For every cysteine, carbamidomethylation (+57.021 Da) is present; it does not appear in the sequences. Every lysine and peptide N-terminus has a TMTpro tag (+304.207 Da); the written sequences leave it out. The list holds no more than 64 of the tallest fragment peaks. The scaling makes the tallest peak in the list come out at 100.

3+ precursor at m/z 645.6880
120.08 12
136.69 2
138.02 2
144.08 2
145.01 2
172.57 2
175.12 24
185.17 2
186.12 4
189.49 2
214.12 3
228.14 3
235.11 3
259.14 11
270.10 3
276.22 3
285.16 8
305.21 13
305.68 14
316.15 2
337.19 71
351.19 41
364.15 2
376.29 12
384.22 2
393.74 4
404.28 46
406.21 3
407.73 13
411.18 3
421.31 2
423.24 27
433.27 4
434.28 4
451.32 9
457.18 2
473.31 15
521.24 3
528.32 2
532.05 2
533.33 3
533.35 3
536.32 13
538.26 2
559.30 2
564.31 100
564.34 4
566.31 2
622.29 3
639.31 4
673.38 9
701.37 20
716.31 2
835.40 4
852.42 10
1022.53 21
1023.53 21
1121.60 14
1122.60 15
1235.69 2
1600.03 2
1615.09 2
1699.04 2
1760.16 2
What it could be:
1. VCHLVGINVTDFTR (prob. 99%)
Mods: only the fixed ones; Calculated mass: 1934.0369 Da; Bonds covered: 10 of 13; Stretches of unproven order: G6-I7, N8-V9, F12-T13
Ions assigned:
564.31	b2
404.28	b1
351.19	b3++
423.24	y3
175.12	y1
1023.53	y9 isotope
1022.53	y9
701.37	b3
1122.60	y10 isotope
1121.60	y10
536.32	a2
305.21	whole tag
407.73	b4++
120.08	imm(F)
376.29	a1
259.14	y2-NH3
852.42	y7
673.38	a3
285.16	int GIN
186.12	int NV-CO
835.40	y7-NH3
639.31	y5
411.18	int CHL
521.24	y4-NH3
406.21	y3-NH3
228.14	int IN
622.29	y5-NH3
214.12	int NV
384.22	int VGIN
538.26	y4
364.15	int TDF
316.15	int VTD

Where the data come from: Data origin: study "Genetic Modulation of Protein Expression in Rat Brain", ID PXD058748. Organism(s): Rattus norvegicus. Experimental condition: material: whole brain. Digestion was done with trypsin. MS2 spectra: HCD, acquired on Orbitrap Fusion.